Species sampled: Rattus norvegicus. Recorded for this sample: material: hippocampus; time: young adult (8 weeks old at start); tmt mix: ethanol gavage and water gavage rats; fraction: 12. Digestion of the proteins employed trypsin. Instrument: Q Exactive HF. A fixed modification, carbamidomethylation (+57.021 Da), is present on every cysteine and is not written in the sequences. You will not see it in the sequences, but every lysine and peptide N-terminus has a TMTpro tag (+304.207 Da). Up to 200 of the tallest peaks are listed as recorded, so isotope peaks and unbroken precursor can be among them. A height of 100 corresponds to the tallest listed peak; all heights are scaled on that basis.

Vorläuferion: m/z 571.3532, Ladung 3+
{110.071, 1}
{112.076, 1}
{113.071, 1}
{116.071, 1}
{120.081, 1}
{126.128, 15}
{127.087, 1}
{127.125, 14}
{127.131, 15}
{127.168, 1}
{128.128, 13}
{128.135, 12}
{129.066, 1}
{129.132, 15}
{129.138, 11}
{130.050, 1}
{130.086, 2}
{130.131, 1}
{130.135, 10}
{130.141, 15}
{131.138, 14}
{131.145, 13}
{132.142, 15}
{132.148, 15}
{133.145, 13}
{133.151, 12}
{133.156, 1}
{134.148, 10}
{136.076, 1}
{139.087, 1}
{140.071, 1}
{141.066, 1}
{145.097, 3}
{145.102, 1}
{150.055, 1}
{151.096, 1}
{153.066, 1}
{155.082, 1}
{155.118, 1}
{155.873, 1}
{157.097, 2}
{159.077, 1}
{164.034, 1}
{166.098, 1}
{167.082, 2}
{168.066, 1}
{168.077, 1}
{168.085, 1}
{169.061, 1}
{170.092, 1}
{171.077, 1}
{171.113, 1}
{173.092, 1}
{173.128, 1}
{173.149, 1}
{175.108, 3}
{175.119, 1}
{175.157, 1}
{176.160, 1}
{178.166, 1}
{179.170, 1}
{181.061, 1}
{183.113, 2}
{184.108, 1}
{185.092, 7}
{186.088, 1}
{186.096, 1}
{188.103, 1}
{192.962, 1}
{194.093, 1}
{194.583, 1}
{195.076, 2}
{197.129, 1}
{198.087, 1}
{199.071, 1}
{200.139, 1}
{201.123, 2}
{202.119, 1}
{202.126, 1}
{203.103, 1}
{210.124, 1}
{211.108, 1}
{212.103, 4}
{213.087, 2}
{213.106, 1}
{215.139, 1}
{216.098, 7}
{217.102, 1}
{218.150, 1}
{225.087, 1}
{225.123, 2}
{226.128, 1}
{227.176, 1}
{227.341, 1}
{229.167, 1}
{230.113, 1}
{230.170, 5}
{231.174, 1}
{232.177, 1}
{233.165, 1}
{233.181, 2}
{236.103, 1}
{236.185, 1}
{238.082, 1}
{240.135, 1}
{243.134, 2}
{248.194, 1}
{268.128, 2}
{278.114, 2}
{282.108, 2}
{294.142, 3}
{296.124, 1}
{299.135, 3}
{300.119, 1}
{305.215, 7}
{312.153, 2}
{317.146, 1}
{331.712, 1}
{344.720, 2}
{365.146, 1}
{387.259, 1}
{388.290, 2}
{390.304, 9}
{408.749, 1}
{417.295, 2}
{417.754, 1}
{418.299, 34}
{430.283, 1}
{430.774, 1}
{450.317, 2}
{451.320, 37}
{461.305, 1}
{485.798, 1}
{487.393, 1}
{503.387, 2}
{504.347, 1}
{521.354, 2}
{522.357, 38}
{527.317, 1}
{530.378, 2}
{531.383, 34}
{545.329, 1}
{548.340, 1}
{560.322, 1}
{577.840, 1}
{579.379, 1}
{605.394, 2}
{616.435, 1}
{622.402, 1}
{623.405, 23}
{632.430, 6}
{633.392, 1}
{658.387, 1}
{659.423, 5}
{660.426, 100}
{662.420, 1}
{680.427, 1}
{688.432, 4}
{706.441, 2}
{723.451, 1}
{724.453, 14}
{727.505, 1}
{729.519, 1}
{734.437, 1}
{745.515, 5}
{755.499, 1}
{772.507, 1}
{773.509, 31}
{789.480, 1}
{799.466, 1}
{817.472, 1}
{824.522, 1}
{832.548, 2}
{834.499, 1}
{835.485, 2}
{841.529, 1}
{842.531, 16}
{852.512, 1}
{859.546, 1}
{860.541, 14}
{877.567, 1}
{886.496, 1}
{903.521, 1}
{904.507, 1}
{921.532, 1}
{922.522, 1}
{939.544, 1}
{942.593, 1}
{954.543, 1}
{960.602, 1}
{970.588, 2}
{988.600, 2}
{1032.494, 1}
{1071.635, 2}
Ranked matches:
#1 IIELSQTTAK, probability 0.99
Formula: C64[13C]14H136N14[15N]4O23
Bond coverage: 9 of 9
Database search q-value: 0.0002
Protein: Neural cell adhesion molecule 2 (Ncam2, Q6RKB3)
Taxon: Rattus norvegicus
Annotation: 451.32 y1 | 522.36 y2 | 623.41 y3 | 724.45 y4 | 852.51 y5 | 939.54 y6 | 418.30 b1 | 531.38 b2 | 660.43 b3 | 773.51 b4 | 860.54 b5 | 988.60 b6 | 504.35 y2-H2O | 605.39 y3-H2O | 706.44 y4-H2O | 834.50 y5-H2O | 835.49 y5-NH3 | 417.75 y5-H2O²⁺ | 921.53 y6-H2O | 922.52 y6-NH3 | 755.50 b4-H2O | 842.53 b5-H2O | 970.59 b6-H2O | 1071.64 b7-H2O | 390.30 a1 | 503.39 a2 | 632.43 a3 | 745.52 a4 | 832.55 a5 | 960.60 a6 | 145.10 internal-TA-CO | 155.08 internal-TA-H2O | 173.09 internal-TA | 173.13 internal-LS-CO | 175.11 internal-TT-CO | 183.11 internal-LS-H2O | 185.09 internal-TT-H2O | 188.10 internal-SQ-CO | 198.09 internal-SQ-H2O | 201.12 internal-LS | 202.12 internal-QT-CO | 203.10 internal-TT | 212.10 internal-QT-H2O | 215.14 internal-IE-CO | 216.10 internal-SQ | 225.12 internal-IE-H2O | 230.11 internal-QT | 243.13 internal-IE | 299.14 internal-SQT-H2O | 317.15 internal-SQT | 305.22 cleaved tag | 126.13 reporter | 127.13 reporter | 127.13 reporter | 128.13 reporter | 128.14 reporter | 129.13 reporter | 129.14 reporter | 130.13 reporter | 130.14 reporter | 130.14 reporter | 131.14 reporter | 131.15 reporter | 132.14 reporter | 132.15 reporter | 133.15 reporter | 133.15 reporter | 133.16 reporter | 134.15 reporter | 186.10 internal-TT-H2O 13C | 202.13 internal-LS 13C | 213.11 internal-QT-H2O 13C | 217.10 internal-SQ 13C | 226.13 internal-IE-H2O 13C